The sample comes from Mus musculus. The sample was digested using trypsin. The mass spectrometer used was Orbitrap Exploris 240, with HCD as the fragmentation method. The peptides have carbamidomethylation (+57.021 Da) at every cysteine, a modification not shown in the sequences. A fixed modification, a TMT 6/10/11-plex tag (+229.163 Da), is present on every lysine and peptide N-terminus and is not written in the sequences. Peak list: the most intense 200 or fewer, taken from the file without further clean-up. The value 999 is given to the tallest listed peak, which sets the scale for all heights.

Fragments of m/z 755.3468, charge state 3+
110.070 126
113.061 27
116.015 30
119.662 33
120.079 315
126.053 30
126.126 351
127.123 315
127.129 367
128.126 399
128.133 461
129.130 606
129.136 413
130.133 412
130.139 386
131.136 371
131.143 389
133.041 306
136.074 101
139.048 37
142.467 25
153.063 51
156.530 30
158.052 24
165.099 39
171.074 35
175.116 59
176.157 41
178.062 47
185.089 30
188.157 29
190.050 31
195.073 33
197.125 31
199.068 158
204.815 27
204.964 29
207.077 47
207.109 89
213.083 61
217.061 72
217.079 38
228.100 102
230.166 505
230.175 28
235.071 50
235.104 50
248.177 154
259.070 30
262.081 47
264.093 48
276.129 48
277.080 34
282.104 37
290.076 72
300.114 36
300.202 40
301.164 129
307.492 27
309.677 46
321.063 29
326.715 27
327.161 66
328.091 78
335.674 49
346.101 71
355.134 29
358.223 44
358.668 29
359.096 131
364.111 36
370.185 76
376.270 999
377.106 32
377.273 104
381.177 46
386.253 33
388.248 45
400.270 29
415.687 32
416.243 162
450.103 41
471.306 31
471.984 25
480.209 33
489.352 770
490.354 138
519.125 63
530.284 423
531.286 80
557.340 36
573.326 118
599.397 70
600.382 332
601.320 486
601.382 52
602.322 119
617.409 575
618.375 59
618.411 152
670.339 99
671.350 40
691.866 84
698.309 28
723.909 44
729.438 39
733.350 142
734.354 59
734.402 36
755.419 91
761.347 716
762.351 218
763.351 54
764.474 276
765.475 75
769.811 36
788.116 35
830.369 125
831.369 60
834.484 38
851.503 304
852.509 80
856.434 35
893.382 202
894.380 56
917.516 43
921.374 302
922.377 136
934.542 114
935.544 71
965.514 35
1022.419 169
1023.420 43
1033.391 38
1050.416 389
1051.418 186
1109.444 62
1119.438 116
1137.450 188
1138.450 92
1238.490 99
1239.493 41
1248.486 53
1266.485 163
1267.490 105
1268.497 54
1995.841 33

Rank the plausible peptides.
{"WNACCESEM[Oxidation]SFQLK": "confident"}

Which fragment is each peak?
y1 at 376.270; y2 at 489.352; y3 at 617.409; y4 at 764.474; y5 at 851.503; b1 at 416.243; b2 at 530.284; b3 at 601.320; b4 at 761.347; b5 at 921.374; b6 at 1050.416; b7 at 1137.450; b8 at 1266.485; y3-H2O at 599.397; y3-NH3 at 600.382; y5-NH3 at 834.484; y6-CH4SO at 934.542; b6-NH3 at 1033.391; b7-H2O at 1119.438; b8-H2O at 1248.486; a1 at 388.248; a3 at 573.326; a4 at 733.350; a5 at 893.382; a6 at 1022.419; a8 at 1238.490; internal ES-H2O at 199.068; internal M[Oxidation]S-CO at 207.077; internal SF-CO at 207.109; internal M[Oxidation]S-H2O at 217.061; internal ES at 217.079; internal M[Oxidation]S at 235.071; internal SF at 235.104; internal EM[Oxidation]-H2O at 259.070; internal CE-CO at 262.081; internal FQ at 276.129; internal EM[Oxidation] at 277.080; internal CE at 290.076; internal CC at 321.063; internal SEM[Oxidation]-H2O at 346.101; internal CES-H2O at 359.096; internal SEM[Oxidation] at 364.111; internal CES at 377.106; internal CCE at 450.103; Imm-F at 120.079; Imm-C(cam) at 133.041; whole tag at 230.166; reporter at 126.126; reporter at 127.123; reporter at 127.129; reporter at 128.126; reporter at 128.133; reporter at 129.130; reporter at 129.136; reporter at 130.133; reporter at 130.139; reporter at 131.136; reporter at 131.143; y1 13C at 377.273; y2 13C at 490.354; b2 13C at 531.286; y3-NH3 13C at 601.382; b3 13C at 602.322; y3 13C at 618.411; a4 13C at 734.354; b4 13C at 762.351; b4 13C2 at 763.351; y4 13C at 765.475; y5 13C at 852.509; a5 13C at 894.380; b5 13C at 922.377; y6-CH4SO 13C at 935.544; a6 13C at 1023.420; b6 13C at 1051.418; b7 13C at 1138.450; a8 13C at 1239.493; b8 13C at 1267.490; b8 13C2 at 1268.497

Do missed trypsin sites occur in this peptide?
The peptide contains none.

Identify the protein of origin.
Neurexin-1 (Nrxn1, Q9CS84), residues 46 to 59.

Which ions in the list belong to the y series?
y1, y2, y3, y4 and y5.